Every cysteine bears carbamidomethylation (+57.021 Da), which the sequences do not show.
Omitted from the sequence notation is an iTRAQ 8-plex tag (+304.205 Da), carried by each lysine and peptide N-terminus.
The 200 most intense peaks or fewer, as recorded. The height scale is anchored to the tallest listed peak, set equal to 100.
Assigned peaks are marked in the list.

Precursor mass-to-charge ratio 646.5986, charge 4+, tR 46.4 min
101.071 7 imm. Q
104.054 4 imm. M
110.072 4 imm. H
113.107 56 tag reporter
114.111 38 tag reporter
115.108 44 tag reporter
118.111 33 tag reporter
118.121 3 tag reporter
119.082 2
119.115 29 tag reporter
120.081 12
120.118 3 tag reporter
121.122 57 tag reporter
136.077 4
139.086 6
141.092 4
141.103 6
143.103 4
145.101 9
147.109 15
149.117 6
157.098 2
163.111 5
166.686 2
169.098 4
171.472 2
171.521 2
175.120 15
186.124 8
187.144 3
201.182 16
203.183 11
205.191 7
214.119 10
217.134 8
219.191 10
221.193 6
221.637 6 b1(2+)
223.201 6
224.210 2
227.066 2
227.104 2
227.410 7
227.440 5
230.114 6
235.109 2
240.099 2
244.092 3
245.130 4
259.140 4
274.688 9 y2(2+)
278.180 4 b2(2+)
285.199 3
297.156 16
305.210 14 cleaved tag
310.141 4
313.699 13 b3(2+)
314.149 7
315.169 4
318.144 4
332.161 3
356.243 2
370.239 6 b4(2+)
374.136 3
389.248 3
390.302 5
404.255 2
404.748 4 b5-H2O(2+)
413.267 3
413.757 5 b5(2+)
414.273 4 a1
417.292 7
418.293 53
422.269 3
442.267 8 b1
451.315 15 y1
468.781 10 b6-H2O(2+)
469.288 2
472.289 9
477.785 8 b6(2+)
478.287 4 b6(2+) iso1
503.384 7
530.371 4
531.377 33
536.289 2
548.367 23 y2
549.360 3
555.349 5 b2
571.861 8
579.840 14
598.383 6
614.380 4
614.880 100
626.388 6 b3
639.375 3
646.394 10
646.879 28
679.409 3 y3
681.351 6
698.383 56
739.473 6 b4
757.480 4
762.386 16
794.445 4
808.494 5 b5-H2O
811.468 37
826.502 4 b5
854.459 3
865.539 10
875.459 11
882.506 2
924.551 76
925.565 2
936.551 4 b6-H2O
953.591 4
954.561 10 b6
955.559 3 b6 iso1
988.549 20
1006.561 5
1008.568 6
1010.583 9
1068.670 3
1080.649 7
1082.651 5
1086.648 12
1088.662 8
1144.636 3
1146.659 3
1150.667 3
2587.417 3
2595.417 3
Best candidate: HLALSQPFSFTQQDMPK
P(correct): 99%
Modifications: only the fixed ones | Molecular formula: C103[13C]14H183N29[15N]2O32S | Monoisotopic mass: 2582.3777 Da | Share of listed intensity explained: 34% | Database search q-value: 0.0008 | Measured neutral mass: 2582.365 Da | Order not fixed by the main ion series: P7-D14

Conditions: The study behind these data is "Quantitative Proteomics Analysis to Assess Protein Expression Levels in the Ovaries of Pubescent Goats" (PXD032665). The sample was prepared from Capra hircus. Conditions of this sample: strain: Anhui white goat; material: ovary; itraq mix: prepubertal and pubertal ovaries. Cleaved with trypsin. The mass spectrometer used for acquisition was Q Exactive HF.